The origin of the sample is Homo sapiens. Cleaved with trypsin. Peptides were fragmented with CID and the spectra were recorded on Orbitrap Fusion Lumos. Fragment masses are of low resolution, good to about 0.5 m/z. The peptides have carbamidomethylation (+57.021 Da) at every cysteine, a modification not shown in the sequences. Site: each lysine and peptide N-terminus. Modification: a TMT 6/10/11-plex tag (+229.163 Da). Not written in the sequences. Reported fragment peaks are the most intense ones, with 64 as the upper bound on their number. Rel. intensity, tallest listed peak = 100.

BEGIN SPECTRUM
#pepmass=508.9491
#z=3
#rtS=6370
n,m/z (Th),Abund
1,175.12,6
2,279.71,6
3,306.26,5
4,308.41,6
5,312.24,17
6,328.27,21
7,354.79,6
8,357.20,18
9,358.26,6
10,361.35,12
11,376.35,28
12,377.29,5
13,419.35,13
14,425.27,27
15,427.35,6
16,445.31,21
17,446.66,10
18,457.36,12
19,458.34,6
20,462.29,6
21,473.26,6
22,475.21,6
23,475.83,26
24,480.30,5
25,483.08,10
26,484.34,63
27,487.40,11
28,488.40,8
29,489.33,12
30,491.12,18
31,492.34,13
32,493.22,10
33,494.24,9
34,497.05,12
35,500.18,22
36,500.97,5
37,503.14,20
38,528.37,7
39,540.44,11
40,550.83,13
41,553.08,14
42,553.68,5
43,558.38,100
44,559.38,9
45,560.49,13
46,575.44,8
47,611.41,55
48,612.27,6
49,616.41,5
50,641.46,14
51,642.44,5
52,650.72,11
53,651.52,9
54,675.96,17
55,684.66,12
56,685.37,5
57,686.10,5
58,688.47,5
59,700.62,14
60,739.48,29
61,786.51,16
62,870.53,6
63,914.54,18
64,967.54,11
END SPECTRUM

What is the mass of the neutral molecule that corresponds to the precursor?
It comes to 1523.825 Da, via (m/z − 1.00728) × 3.

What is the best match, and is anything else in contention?
QSLPMQWLHR - 0.99

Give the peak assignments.
175.12,y1
312.24,y2
425.27,y3
611.41,y4
306.26,y4++
739.48,y5
870.53,y6
967.54,y7
484.34,y7++
445.31,b2
558.38,b3
786.51,b5
914.54,b6
550.83,b7++
675.96,b9++
503.14,precursor-H2O+++
559.38,b3 M+1
612.27,y4 M+1

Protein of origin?
E3 ubiquitin-protein ligase listerin (LTN1, O94822), residues 959 to 968.

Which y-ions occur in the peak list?
y1, y2, y3, y4, y5, y6 and y7.

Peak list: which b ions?
b2, b3, b5, b6, b7 and b9.